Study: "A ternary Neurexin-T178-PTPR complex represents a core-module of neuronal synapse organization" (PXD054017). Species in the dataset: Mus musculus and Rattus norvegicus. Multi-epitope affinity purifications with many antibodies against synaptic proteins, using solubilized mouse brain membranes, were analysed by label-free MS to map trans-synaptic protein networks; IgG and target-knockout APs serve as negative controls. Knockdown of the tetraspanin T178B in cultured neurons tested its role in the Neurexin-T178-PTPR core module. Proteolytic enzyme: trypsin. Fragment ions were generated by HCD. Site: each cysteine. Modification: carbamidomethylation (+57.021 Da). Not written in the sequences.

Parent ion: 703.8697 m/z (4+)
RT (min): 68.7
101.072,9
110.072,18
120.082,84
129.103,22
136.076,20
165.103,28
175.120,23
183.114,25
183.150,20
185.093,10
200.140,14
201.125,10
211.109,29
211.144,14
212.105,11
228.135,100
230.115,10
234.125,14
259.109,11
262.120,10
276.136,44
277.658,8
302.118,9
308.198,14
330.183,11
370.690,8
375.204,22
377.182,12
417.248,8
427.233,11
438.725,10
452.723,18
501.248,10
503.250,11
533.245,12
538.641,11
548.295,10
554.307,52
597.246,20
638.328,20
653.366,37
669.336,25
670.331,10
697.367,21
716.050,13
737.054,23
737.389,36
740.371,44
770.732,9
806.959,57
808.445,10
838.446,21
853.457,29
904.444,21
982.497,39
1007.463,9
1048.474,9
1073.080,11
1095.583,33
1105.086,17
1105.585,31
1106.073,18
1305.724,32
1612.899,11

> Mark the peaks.
175.12 is y1 +R, 417.25 is y3 +IE, 554.31 is y4 +H, 277.66 is y4^2, 669.34 is y5 +D, 740.37 is y6 +A, 370.69 is y6^2, 853.46 is y7 +L, 427.23 is y7^2, 982.50 is y8 +E, 1095.58 is y9 +L, 548.30 is y9^2, 1305.72 is y11 +PI, 653.37 is y11^2, 1612.90 is y14 +PPI, 806.96 is y14^2, 1105.09 is y20^2, 737.05 is y20^3, 770.73 is y21^3 +T, 228.14 is b2 +LN, 375.20 is b3 +F, 1073.08 is y20-CH4SO^2, 211.11 is b2-NH3, 200.14 is a2, 183.15 is int PI-CO, 211.14 is int PI, 212.11 is int QT-H2O, 230.12 is int QT, 234.13 is int NF-CO, 262.12 is int NF, 276.14 is int FQ, 302.12 is int PGM[Oxidation], 308.20 is int PPI, 377.18 is int FQT, 597.25 is int PGM[Oxidation]ASH, 101.07 is imm. Q, 110.07 is imm. H, 120.08 is imm. F, 737.39 is y20^3+i, 1105.59 is y20^2+i

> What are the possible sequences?
LNFQTPGM[Oxidation]ASHPPIPILELADHIER 0.98

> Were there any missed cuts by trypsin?
None.